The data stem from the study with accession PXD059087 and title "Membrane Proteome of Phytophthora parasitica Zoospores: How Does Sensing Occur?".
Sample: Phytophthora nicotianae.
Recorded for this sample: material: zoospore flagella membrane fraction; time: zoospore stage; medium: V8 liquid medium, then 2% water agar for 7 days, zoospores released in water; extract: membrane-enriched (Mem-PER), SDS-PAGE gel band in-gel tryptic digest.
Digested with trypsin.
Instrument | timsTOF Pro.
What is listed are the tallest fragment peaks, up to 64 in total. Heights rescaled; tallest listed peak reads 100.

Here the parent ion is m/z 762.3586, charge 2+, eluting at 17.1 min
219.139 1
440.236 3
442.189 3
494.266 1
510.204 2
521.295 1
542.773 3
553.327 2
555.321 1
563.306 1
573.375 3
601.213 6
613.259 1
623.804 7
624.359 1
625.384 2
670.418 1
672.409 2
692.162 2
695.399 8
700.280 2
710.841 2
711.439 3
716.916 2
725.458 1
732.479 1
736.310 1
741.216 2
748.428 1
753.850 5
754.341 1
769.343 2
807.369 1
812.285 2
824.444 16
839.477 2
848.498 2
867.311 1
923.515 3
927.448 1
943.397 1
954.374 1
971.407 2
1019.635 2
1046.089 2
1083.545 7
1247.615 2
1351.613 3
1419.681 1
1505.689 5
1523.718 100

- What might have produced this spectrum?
  1) NYYC[Carbamidomethyl]VEAAIHQR (99%)

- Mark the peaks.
  440.236 = y3, 553.327 = y4, 624.359 = y5, 695.399 = y6, 824.444 = y7, 923.515 = y8, 1083.545 = y9, 623.804 = y10^2, 601.213 = b4, 700.280 = b5, 971.407 = b8, 954.374 = b8-17, 753.850 = prec-17^2, 1523.718 = prec